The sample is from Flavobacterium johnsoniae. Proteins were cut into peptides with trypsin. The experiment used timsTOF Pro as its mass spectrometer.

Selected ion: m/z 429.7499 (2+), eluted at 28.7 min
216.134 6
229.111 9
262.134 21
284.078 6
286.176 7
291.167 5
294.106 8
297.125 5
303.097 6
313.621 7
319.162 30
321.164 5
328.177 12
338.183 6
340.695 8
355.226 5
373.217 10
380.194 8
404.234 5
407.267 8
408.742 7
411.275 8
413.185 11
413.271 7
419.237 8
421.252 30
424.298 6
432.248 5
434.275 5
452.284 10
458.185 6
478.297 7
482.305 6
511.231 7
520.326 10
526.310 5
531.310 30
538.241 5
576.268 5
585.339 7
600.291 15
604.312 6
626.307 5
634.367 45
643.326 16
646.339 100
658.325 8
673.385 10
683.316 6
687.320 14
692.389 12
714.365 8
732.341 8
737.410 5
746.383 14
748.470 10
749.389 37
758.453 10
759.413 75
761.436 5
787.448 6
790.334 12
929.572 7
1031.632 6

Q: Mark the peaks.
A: y3 +GDK at 319.162 | y5 +LV at 531.310 | y6 +D at 646.339 | y7 +L at 759.413

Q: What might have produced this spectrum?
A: VLDLVGDK
Probability: 0.98

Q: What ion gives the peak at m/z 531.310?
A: The signal at m/z 531.310 corresponds to y5, namely the last 5 residues (LVGDK), charge 1+.

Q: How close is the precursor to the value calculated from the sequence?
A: The calculated m/z equals 429.7502; accordingly, the error equals -0.7 ppm.

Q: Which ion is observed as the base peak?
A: The ion y6 gives the peak at m/z 646.339; it corresponds to the last 6 residues (DLVGDK), charge 1+.